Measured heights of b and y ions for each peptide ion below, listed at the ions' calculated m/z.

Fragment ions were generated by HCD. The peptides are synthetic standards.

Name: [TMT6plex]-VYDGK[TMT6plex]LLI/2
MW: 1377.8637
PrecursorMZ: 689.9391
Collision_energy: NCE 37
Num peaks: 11
329.2386 65 b1
492.3019 17 b2
511.3078 44 b5^2
567.8498 75 b6^2
607.3289 100 b3
624.3918 74 b7^2
664.3503 6 b4
715.5280 5 y4
772.5494 80 y5
887.5764 18 y6
1050.6396 49 y7

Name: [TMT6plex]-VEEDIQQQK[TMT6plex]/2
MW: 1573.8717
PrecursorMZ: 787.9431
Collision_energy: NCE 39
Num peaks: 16
329.2386 37 b1
376.2757 44 y1
458.2812 30 b2
504.3343 29 y2
587.3238 19 b3
632.3929 26 y3
702.3508 100 b4
760.4515 21 y4
815.4348 23 b5
873.5355 19 y5
943.4934 21 b6
988.5625 7 y6
1071.5520 10 b7
1117.6051 6 y7
1199.6106 5 b8
1246.6477 8 y8

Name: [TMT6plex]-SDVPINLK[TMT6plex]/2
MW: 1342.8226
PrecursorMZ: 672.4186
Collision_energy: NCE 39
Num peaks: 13
317.2022 8 b1
376.2757 19 y1
432.2292 100 b2
489.3598 10 y2
531.2976 24 b3
603.4027 14 y3
628.3503 8 b4
716.4868 3 y4
741.4344 5 b5
813.5396 22 y5
855.4774 6 b6
912.6080 5 y6
968.5614 2 b7

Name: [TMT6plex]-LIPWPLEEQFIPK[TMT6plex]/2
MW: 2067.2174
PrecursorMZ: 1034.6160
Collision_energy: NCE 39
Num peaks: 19
343.2543 98 b1
376.2757 10 y1
456.3383 70 b2
473.3285 100 y2
553.3911 3 b3
586.4125 7 y3
665.3844 1 y9^2
733.4810 3 y4
739.4704 12 b4
861.5396 2 y5
949.6072 1 b6
990.5822 2 y6
1078.6498 1 b7
1119.6248 1 y7
1207.6924 1 b8
1329.7616 4 y9
1335.7510 1 b9
1482.8195 1 b10
1612.8937 1 y11

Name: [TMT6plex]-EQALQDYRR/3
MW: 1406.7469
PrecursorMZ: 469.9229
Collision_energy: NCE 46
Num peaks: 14
166.1137 3 y2^2
175.1190 76 y1
247.6453 43 y3^2
305.1588 1 y4^2
331.2201 21 y2
359.2128 59 b1
425.7301 1 y6^2
461.2487 2 y7^2
487.2714 100 b2
494.2834 5 y3
558.3085 40 b3
609.3104 2 y4
671.3926 5 b4
914.4781 2 b6

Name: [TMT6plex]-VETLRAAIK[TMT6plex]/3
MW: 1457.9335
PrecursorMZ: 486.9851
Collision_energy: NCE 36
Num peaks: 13
329.2386 20 b1
376.2757 100 y1
414.7607 60 b5^2
458.2812 40 b2
485.7978 10 b7^2
489.3598 70 y2
501.3371 40 y7^2
542.3398 10 b8^2
559.3289 70 b3
560.3969 50 y3
565.8584 30 y8^2
631.4340 70 y4
672.4130 20 b4

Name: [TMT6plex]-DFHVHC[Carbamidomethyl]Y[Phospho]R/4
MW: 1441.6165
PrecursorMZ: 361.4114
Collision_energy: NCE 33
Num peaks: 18
175.1190 17 y1
289.1555 3 b5^3
289.5933 7 y3^2
315.1659 10 b3^2
317.7934 13 y6^3
345.1971 100 b1
358.1227 43 y4^2
366.8162 7 y7^3
407.6569 14 y5^2
418.1486 33 y2
433.2296 2 b5^2
476.1864 13 y6^2
492.2656 31 b2
578.1793 57 y3
629.3245 21 b3
715.2382 23 y4
728.3929 5 b4
814.3066 5 y5

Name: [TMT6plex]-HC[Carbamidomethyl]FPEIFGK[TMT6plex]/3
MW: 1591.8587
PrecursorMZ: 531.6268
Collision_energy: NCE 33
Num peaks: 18
264.1335 13 b2^2
290.6864 6 y3^2
337.6677 28 b3^2
367.2291 13 b1
376.2757 12 y1
386.1941 5 b4^2
433.2972 77 y2
450.7154 52 b5^2
460.2762 5 y6^2
507.2574 4 b6^2
527.2598 32 b2
580.3656 100 y3
674.3282 66 b3
693.4497 29 y4
822.4922 9 y5
900.4235 37 b5
919.5450 9 y6
1013.5076 6 b6